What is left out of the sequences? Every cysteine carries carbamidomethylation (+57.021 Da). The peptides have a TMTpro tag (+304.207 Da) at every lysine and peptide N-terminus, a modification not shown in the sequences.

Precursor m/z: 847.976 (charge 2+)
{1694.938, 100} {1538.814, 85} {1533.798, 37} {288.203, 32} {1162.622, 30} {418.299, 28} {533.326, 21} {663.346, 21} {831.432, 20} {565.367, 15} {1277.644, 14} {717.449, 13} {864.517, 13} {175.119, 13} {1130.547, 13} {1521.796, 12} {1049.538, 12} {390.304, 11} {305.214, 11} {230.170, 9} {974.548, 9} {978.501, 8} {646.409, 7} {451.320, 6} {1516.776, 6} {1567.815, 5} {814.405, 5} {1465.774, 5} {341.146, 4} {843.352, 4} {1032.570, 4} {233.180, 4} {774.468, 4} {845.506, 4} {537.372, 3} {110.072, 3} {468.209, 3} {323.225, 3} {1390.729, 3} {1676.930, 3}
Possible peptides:
1) LDIAFPGSGGSLTR, 99%
Molecular formula: C69[13C]7H124N18[15N]2O23
Share of listed intensity explained: 46%
Cleavages seen: 6 of 13
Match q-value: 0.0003
Protein match: Integrin beta (ITGB4, A0A9F2QX09)
Position in protein: 1455-1468
Species: Python bivittatus
Observed mass: 1693.937 Da
Order taken from the database: P6-T13
Peak identities:
  175.119 y1
  305.214 tag ion
  390.304 a1
  418.299 b1
  533.326 b2
  646.409 b3
  717.449 b4
  814.405 y9-NH3
  831.432 y9
  864.517 b5
  978.501 y10
  1049.538 y11
  1277.644 y13
  1694.938 precursor

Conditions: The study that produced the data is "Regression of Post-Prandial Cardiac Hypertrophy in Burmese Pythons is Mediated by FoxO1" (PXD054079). Sample origin: Python bivittatus. Sample details: material: heart ventricle tissue; mixed: pooled feeding timepoints (TMT multiplex). The enzyme used for digestion was trypsin. Tandem mass spectra were obtained on Q Exactive HF-X. Note that fragments of known charge are reported as if singly charged.